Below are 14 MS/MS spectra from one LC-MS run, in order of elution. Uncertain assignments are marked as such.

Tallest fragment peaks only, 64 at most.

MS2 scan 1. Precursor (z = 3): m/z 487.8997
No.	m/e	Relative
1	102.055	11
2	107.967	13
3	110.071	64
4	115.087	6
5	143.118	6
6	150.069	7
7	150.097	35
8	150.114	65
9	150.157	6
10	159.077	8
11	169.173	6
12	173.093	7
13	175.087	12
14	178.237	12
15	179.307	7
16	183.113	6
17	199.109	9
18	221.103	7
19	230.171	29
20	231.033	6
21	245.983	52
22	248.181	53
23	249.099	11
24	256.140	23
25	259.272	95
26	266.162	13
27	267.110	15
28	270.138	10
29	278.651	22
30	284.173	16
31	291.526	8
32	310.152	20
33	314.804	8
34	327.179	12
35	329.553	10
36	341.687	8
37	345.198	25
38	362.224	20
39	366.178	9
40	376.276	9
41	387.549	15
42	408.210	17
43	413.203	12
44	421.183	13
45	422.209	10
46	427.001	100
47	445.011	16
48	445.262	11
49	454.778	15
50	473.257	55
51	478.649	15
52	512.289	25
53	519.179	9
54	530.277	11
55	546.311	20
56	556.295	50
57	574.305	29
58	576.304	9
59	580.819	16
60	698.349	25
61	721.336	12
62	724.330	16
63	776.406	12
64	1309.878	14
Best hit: no reliable match

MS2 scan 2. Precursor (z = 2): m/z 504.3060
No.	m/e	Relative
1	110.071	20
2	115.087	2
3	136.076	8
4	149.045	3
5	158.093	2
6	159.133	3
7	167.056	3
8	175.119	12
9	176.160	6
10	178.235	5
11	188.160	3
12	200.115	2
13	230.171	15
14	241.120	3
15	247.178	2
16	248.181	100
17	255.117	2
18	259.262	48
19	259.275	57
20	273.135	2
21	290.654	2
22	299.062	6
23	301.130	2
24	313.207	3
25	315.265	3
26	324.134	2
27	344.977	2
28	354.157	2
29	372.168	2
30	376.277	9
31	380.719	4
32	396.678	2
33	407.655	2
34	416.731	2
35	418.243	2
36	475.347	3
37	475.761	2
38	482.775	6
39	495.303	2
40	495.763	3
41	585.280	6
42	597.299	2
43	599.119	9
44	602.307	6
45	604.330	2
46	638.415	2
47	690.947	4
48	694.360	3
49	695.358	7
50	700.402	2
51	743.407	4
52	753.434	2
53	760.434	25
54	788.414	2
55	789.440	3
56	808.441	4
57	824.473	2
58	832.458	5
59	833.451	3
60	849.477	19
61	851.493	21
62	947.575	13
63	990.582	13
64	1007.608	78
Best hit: none found

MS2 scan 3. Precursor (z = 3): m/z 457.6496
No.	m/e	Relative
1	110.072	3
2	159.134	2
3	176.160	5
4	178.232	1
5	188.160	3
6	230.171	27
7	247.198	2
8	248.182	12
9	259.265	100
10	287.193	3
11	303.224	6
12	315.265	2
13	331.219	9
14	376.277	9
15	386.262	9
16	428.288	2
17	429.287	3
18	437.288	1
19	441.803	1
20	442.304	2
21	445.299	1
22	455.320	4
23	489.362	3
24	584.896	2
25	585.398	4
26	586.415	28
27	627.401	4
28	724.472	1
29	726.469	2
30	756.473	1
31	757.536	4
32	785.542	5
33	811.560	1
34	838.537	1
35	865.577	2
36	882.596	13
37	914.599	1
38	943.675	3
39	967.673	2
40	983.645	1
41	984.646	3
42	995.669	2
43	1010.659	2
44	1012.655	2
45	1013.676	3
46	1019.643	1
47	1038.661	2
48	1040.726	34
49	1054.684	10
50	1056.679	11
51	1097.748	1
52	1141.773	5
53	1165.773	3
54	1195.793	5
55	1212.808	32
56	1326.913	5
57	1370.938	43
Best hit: (tmt)-VGRRLAIK(tmt) (tentative, 45%)
Peak assignments:
- intact tag, 230.171
- y1+, 376.277
- b2+, 386.262
- b6++, 441.803
- y2+, 489.362
- b5+, 811.560
- b6+, 882.596
- a7+, 967.673
- b7+, 995.669
- p+, 1370.938

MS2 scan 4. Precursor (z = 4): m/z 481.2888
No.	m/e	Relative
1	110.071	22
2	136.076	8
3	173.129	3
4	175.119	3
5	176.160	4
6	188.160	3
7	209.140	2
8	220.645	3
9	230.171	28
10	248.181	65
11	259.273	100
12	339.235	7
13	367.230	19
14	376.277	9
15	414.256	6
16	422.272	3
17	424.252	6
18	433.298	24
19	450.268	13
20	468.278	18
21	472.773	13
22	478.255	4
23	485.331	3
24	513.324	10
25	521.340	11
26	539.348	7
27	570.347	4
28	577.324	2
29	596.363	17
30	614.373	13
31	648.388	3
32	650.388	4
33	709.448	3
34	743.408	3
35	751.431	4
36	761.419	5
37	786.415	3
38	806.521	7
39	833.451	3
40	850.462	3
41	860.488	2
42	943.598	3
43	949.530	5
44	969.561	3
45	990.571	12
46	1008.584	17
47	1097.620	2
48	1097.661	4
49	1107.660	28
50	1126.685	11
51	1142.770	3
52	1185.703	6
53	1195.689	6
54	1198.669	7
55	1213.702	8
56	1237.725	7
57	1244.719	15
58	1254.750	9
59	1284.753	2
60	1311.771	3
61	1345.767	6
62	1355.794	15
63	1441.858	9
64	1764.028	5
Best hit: no peptide assigned

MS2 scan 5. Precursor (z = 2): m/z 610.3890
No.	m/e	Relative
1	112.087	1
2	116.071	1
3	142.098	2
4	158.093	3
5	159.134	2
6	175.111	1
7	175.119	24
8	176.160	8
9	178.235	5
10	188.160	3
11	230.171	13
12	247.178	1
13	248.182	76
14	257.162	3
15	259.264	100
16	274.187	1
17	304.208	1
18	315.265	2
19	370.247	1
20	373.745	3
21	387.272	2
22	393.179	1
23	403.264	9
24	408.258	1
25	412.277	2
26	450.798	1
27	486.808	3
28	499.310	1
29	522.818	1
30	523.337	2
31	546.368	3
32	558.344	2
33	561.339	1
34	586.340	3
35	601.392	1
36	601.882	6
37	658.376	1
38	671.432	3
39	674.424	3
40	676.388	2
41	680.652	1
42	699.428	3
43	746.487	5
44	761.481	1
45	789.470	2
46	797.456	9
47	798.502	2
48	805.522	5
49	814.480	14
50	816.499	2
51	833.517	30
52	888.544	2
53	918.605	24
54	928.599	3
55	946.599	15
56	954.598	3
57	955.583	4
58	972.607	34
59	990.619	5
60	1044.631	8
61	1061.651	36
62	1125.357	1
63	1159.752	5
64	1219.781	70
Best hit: (tmt)-HRRGLPVR (speculative, 35%)
Peak assignments:
- immonium R-NH3, 112.087
- y1-NH3+, 158.093
- y1+, 175.119
- intact tag, 230.171
- y2-NH3+, 257.162
- y2+, 274.187
- b2+, 523.337
- p-H2O++, 601.392
- p-NH3++, 601.882
- b6+, 946.599

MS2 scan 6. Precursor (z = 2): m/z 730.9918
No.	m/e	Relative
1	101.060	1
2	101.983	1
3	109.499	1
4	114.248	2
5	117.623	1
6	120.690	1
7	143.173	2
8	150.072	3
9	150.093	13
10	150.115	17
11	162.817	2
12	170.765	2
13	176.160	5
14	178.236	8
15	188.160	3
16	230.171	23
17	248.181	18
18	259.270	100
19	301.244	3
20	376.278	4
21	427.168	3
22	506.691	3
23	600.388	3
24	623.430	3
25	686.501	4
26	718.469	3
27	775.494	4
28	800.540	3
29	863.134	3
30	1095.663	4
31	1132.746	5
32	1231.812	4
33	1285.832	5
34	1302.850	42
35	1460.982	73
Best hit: (tmt)-VK(tmt)GGLTAK(tmt) (good, 85%)
Modifications: a TMT 6/10/11-plex tag on the N-terminus, a TMT 6/10/11-plex tag on K2 and a TMT 6/10/11-plex tag on K8
Chemical formula: C58[13C]12H124N13[15N]3O16
Source protein: Uncharacterized protein YfkD (yfkD, O34579)
Peak assignments:
- intact tag, 230.171
- a1+, 301.244
- y1+, 376.278
- b2+, 686.501
- y5+, 718.469
- y6+, 775.494
- b4+, 800.540
- y7+, 1132.746
- p+, 1460.982

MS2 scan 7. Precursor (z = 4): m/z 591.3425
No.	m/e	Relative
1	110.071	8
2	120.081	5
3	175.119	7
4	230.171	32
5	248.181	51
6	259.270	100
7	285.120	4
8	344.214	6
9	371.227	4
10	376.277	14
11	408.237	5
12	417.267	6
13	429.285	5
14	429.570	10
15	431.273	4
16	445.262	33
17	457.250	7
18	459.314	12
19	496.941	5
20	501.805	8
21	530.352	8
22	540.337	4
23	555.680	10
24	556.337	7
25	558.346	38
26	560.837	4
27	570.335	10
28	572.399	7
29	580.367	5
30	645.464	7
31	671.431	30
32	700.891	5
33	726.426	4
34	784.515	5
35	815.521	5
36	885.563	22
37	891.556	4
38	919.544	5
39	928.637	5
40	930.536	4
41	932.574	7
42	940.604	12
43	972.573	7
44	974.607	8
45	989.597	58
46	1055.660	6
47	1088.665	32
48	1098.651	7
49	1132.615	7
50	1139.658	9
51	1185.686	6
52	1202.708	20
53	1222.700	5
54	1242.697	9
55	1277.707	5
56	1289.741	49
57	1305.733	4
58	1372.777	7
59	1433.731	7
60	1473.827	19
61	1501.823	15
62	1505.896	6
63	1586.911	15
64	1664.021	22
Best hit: unknown

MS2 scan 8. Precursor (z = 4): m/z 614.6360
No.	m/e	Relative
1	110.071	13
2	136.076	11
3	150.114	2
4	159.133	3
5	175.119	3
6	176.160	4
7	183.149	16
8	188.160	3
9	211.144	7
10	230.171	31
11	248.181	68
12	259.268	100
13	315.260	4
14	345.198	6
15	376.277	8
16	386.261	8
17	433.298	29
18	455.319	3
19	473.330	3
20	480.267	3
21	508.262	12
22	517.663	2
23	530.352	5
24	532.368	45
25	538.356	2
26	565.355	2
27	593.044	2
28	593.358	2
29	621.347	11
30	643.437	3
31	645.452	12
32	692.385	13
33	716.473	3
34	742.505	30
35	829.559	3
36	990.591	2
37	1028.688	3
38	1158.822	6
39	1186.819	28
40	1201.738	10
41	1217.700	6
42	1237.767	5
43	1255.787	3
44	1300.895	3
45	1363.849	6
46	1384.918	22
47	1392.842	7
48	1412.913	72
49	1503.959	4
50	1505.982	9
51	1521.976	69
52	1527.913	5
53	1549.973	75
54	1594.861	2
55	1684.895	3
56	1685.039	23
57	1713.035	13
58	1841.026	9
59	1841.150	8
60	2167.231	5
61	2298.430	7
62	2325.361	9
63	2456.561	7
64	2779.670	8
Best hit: no peptide assigned

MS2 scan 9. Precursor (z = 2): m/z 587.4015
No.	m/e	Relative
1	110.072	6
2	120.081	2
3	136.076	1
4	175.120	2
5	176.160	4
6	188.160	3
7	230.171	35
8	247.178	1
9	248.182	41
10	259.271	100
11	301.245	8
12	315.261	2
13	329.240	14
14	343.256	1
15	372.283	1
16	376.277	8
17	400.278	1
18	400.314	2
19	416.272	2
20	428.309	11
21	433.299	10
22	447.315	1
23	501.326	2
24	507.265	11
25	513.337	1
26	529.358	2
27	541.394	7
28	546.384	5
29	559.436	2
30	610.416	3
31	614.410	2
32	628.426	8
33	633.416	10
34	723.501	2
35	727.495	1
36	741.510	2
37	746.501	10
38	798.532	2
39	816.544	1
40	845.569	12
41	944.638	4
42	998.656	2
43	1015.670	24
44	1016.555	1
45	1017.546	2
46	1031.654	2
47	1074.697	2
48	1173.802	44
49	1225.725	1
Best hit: (tmt)-VVLSIGK(tmt) (good, 95%)
Modifications: a TMT 6/10/11-plex tag on the N-terminus and a TMT 6/10/11-plex tag on K7
Chemical formula: C49[13C]8H102N10[15N]2O13
Source protein: Uncharacterized UDP-glucosyltransferase YojK (yojK, O31853)
Peak assignments:
- intact tag, 230.171
- a1+, 301.245
- b1+, 329.240
- y1+, 376.277
- a2+, 400.314
- y2-NH3+, 416.272
- b2+, 428.309
- y2+, 433.299
- y3-NH3+, 529.358
- b3+, 541.394
- y3+, 546.384
- b4-H2O+, 610.416
- b4+, 628.426
- y4+, 633.416
- b5-H2O+, 723.501
- b5+, 741.510
- y5+, 746.501
- b6+, 798.532
- y6+, 845.569
- p+, 1173.802

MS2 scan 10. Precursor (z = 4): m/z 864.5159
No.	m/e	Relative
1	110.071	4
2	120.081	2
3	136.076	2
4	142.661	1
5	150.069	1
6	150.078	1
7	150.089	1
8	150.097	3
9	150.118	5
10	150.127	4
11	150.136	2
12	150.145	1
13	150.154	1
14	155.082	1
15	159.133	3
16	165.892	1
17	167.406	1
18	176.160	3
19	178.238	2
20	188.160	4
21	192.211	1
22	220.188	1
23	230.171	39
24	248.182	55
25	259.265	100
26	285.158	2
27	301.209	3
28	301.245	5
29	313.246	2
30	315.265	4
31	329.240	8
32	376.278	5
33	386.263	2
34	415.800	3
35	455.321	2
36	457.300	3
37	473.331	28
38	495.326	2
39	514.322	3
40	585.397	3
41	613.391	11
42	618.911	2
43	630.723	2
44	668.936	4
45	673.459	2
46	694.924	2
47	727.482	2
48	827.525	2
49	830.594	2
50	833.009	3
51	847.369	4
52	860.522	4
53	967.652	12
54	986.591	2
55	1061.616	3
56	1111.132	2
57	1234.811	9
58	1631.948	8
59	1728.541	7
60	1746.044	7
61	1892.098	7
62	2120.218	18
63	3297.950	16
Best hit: unassigned

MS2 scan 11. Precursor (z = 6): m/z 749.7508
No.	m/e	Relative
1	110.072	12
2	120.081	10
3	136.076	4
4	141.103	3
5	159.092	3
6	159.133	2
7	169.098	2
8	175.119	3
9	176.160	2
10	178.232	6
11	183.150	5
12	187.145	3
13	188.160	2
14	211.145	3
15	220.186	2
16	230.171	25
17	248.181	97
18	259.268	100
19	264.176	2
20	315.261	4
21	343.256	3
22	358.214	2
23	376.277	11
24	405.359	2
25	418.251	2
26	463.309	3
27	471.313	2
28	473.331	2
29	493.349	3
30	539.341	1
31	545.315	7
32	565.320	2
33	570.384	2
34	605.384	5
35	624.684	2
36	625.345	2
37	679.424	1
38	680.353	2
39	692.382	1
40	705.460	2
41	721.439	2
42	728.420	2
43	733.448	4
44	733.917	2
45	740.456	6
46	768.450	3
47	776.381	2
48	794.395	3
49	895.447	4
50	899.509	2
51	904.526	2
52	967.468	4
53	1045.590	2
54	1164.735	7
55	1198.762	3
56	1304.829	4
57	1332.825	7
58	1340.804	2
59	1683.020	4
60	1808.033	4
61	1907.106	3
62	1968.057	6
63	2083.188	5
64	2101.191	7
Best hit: not identified

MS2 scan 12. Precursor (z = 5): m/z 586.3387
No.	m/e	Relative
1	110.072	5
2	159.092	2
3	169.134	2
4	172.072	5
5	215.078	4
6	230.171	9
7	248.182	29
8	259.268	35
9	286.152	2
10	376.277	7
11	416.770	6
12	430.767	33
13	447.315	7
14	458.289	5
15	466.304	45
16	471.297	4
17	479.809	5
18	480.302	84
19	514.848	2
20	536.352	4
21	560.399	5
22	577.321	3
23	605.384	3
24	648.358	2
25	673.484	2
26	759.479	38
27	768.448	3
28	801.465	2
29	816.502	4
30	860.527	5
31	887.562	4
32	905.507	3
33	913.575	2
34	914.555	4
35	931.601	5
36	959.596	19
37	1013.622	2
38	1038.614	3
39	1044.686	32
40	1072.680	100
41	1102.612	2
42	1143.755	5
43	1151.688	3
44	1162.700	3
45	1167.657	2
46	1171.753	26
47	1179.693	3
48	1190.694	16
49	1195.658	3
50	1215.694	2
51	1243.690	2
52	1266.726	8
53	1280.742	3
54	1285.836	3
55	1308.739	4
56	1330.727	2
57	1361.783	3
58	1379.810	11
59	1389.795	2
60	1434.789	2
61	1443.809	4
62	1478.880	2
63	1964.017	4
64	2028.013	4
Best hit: none found

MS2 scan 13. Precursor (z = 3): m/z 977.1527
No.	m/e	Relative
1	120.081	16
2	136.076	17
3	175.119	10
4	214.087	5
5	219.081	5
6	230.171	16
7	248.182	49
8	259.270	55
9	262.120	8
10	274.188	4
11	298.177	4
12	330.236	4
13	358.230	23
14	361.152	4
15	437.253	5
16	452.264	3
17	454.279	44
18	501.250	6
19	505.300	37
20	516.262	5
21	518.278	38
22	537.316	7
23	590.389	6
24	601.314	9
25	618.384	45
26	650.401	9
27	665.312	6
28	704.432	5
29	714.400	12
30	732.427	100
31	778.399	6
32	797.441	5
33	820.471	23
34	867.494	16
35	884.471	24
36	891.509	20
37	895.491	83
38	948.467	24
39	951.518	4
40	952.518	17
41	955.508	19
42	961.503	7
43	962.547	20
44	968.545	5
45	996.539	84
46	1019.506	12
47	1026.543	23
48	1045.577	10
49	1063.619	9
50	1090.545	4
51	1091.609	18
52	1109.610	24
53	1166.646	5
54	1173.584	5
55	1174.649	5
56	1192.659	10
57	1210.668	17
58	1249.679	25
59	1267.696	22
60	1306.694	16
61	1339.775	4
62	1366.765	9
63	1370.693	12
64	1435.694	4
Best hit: no peptide assigned

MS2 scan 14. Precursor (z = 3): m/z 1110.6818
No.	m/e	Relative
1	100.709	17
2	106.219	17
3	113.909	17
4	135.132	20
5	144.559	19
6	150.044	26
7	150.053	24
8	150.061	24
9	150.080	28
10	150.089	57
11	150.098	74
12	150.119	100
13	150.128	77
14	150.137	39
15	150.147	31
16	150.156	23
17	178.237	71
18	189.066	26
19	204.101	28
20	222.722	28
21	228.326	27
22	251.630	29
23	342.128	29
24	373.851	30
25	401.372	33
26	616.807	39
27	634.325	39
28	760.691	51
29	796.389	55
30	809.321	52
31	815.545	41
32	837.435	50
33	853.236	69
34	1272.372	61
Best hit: unassigned

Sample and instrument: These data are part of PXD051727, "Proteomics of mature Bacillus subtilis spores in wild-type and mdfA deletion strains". Sample origin: Bacillus subtilis PY79. Recorded for this sample: strain: PY79; material: mature spores; extract: high pH reversed-phase peptide fraction; fraction: 8. The sample was digested using trypsin. MS used: Orbitrap Fusion.